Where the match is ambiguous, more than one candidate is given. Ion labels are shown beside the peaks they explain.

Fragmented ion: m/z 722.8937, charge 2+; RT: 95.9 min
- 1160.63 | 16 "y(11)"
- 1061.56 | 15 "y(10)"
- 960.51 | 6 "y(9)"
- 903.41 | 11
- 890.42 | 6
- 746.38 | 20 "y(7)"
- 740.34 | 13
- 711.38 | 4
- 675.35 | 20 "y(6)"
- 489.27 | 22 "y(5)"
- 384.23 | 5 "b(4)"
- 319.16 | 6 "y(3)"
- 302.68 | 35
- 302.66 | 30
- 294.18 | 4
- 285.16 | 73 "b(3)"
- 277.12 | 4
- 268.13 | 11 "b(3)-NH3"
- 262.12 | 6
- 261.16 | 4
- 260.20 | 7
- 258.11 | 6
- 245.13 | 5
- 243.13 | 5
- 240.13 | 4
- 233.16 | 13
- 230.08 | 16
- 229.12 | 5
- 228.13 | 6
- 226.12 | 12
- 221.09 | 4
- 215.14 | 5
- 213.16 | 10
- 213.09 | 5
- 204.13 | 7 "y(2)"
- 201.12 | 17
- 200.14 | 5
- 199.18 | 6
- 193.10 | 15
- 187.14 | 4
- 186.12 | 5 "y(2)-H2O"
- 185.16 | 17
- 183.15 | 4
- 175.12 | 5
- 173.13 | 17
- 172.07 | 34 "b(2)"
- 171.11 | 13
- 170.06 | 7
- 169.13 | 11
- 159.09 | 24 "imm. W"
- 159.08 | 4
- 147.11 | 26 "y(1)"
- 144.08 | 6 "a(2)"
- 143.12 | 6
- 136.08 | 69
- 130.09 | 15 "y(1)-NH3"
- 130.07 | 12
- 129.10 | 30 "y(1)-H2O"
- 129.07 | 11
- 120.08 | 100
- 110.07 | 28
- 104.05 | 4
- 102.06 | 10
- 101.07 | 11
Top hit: NGLVTTIAWGIDGK, probability 99%
Mods: none
Calculated mass: 1443.7722 Da
Intensity explained: 36%
Cleavages seen: 10 of 13

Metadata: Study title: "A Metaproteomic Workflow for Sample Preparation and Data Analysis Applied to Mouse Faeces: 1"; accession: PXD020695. Conditions of this sample: organism: mouse gut metagenome; material: faeces. The protease here was trypsin. Tandem mass spectra were obtained on Q Exactive HF by means of HCD fragmentation.